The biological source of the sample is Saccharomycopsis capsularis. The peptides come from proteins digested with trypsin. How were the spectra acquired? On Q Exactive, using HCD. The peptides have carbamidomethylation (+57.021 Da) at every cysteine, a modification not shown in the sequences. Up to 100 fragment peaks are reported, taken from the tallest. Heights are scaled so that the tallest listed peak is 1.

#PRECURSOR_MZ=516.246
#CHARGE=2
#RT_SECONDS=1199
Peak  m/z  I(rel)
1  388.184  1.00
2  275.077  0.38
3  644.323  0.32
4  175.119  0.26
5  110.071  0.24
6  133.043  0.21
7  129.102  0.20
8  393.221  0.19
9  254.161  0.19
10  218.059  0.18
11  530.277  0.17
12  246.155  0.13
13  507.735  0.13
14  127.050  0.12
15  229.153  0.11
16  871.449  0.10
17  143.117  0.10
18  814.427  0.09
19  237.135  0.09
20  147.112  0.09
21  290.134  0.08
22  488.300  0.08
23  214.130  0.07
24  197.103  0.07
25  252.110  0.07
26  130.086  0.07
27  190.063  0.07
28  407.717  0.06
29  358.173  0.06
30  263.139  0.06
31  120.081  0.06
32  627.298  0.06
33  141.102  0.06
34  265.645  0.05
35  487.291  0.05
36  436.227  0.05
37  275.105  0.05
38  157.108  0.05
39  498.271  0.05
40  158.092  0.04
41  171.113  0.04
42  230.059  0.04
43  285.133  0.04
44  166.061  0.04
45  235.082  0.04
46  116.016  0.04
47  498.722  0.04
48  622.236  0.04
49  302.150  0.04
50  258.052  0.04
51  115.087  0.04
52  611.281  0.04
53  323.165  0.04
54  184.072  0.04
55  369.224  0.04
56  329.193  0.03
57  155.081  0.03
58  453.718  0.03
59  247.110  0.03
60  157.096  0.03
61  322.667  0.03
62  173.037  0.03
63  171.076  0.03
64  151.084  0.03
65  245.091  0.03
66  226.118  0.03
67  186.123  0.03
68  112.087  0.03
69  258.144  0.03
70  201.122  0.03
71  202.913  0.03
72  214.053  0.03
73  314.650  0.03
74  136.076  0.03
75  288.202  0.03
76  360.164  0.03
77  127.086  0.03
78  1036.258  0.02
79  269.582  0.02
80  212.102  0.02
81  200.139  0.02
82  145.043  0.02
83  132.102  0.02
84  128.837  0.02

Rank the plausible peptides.
CGGINHFAR, 0.99

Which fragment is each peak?
110.071 -> imm H; 112.087 -> imm R-NH3; 120.081 -> imm F; 133.043 -> a1; 143.117 -> int(GI-CO); 157.108 -> y1-H2O; 158.092 -> y1-NH3; 171.113 -> int(GI); 175.119 -> y1; 190.063 -> a2; 218.059 -> b2; 246.155 -> y2; 252.110 -> int(NH); 265.645 -> y4^2+; 275.077 -> b3; 285.133 -> int(HF); 322.667 -> y5^2+; 393.221 -> y3; 407.717 -> y7^2+; 436.227 -> y8^2+; 507.735 -> prec-NH3^2+; 530.277 -> y4; 622.236 -> b6-NH3; 627.298 -> y5-NH3; 644.323 -> y5; 814.427 -> y7; 871.449 -> y8

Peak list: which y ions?
y1, y2, y3, y4, y5, y7 and y8.

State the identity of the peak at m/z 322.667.
That's y5^2+ at m/z 322.667, in other words the last 5 residues (NHFAR), charge 2+.

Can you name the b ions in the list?
b2 and b3.

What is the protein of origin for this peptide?
mRNA-binding translational activator (DASC09_053340, A0AAV5QU30, Saccharomycopsis crataegensis), residues 109 to 117.